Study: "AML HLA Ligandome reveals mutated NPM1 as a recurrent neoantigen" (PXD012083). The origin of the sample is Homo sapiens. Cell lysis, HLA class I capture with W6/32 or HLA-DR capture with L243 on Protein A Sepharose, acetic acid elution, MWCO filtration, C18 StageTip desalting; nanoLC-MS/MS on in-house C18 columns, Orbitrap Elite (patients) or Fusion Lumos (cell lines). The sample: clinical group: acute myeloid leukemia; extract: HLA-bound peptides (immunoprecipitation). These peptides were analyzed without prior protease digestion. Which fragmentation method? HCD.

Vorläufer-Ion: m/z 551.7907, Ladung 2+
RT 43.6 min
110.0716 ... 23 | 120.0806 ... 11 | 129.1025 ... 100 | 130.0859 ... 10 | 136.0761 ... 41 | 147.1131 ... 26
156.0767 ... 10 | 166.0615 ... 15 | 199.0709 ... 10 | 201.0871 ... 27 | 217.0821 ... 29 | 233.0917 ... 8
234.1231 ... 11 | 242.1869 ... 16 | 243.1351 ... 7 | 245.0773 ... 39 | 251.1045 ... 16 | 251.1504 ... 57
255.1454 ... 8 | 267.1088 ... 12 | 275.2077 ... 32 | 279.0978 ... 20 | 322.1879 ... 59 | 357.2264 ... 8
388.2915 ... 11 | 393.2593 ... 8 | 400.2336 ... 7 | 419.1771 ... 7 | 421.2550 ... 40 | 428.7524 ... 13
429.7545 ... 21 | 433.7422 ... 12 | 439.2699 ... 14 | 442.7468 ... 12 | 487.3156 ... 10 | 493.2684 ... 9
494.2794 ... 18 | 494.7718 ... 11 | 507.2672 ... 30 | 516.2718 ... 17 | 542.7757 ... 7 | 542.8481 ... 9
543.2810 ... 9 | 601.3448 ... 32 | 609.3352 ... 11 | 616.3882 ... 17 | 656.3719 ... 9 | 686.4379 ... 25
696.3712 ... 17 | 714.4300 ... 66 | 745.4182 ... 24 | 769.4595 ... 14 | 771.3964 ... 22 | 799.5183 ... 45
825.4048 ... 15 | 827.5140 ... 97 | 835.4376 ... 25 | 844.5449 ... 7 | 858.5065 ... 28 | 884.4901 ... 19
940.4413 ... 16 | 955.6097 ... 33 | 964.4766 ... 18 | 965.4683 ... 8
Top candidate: DELERKLEA
Probability: 99%
Mods: none
Monoisotopic mass: 1101.5666 Da
Mass error: +0.2 ppm
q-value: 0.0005
Protein: Outer dense fiber protein 2 (ODF2, Q5BJF6)
Location: 667-675
Organism: Homo sapiens
Fragment annotation:
  616.3882 y5
  745.4182 y6
  858.5065 y7
  429.7545 y7++
  494.2794 y8++
  245.0773 b2
  771.3964 b6
  884.4901 b7
  442.7468 b7++
  507.2672 b8++
  201.0871 y2-H2O
  433.7422 b7-H2O++
  217.0821 a2
  542.7757 precursor-H2O++
  543.2810 precursor-NH3++